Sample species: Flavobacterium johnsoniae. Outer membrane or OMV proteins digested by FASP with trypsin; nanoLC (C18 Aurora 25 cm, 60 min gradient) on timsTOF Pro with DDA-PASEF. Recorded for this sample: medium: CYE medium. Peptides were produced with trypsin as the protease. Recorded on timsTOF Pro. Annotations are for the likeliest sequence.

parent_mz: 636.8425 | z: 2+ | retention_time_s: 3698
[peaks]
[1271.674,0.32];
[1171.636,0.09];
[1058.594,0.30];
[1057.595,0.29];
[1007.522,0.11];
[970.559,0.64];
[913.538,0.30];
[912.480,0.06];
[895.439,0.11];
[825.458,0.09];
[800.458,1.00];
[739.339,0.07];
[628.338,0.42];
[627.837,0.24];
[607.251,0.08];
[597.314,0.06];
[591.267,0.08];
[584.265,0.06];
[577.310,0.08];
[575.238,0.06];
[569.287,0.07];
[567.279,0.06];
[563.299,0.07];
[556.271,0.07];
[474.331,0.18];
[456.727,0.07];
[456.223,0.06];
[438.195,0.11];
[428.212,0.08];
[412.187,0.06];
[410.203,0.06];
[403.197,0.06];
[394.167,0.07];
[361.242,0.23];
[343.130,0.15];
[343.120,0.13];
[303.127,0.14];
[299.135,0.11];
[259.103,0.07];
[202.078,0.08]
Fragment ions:
361.24 y3 +ITK
474.33 y4 +I
800.46 y6 +YY
913.54 y7 +L
970.56 y8 +G
1057.60 y9 +S
1171.64 y10 +N
303.13 b3 +TNS
577.31 y10-H2O²⁺
343.12 b4-NH3
1007.52 b9-H2O
627.84 precursor-H2O²⁺
628.34 precursor-NH3²⁺
259.10 internal NSG
1058.59 y9 isotope
Putative peptide: TNSGLYYIITK
Chance of being right: 99%
PTMs: none
Formula: C59H93N13O18
Theoretical neutral mass: 1271.6762 Da
Mass error: -4.5 ppm
Explained intensity: 66%
Bond coverage: 7 of 10
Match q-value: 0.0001
Neutral mass: 1271.670 Da
Order not fixed by the main ion series: I9-K11